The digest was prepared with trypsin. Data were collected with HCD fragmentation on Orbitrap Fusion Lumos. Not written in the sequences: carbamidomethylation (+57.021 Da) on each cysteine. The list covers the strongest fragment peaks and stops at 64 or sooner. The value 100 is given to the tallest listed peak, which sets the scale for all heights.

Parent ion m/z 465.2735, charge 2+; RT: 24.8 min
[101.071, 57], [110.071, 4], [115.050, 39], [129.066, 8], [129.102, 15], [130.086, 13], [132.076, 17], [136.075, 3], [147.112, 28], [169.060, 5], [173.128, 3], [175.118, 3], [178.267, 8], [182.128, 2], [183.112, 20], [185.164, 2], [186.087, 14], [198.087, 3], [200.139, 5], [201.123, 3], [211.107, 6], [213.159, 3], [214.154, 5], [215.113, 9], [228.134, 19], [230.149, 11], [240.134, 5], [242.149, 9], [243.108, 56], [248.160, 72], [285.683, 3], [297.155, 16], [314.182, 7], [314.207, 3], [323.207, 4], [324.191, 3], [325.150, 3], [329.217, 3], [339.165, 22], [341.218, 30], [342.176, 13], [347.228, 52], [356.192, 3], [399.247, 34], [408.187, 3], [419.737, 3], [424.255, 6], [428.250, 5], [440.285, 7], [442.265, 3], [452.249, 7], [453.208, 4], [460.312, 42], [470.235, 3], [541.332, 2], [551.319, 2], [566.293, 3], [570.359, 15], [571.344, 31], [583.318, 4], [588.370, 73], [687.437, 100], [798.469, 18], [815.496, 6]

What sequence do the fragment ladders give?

The precursor has m/z 465.2735 and charge 2+, which gives a neutral mass of 928.532 Da.

y ions in order from the C-terminus, measured from water plus a proton (19.018):
y1 147.112: +128.094 = K
y2 248.160: +101.048 = T
y3 347.228: +99.068 = V
y4 460.312: +113.084 = L/I
y5 588.370: +128.058 = Q
y6 687.437: +99.067 = V
y7 815.496: +128.059 = Q
The last y ion falls 114.04 short of MH+, which corresponds to perhaps N, or G + G

b-ion series, N-terminus onward, starting at 1.007 (a proton):
b? 115.050: +114.043 = perhaps N, or G + G
b? 243.108: +128.058 = Q
b? 342.176: +99.068 = V
b? 470.235: +128.059 = Q
b? 583.318: +113.083 = L/I
The gap from the last b ion to the whole peptide (MH+, less water) is 328.21, which corresponds to residues not identified by this step

That gives <gap 114.043>QVQLVTK; these steps do not settle the rest. L = Leu or Ile.

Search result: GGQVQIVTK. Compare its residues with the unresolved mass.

GG accounts for the 114.043 gap (calc. 114.043).
The peptide's calculated mass is 928.534 Da.

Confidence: confident, 99%
Identified fragments: imm. Q 101.071; b2 115.050; y1-H2O 129.102; y1-NH3 130.086; y1 147.112; internal VT-CO 173.128; internal VT-H2O 183.112; internal IV-CO 185.164; internal GQ 186.087; internal QV-CO 200.139; internal VT 201.123; internal IV 213.159; internal QI-CO 214.154; a3 215.113; internal QV 228.134; y2-H2O 230.149; internal QI 242.149; b3 243.108; y2 248.160; y5-H2O++ 285.683; a4 314.182; internal IVT 314.207; b4-NH3 325.150; y3-H2O 329.217; internal VQI 341.218; b4 342.176; y3 347.228; internal QVQ 356.192; y7-H2O++ 399.247; y8-NH3++ 428.250; internal VQIV 440.285; internal QIVT 442.265; b5-NH3 453.208; y4 460.312; b5 470.235; b6-NH3 566.293; y5-H2O 570.359; y5-NH3 571.344; b6 583.318; y5 588.370; y6 687.437; y7-NH3 798.469; y7 815.496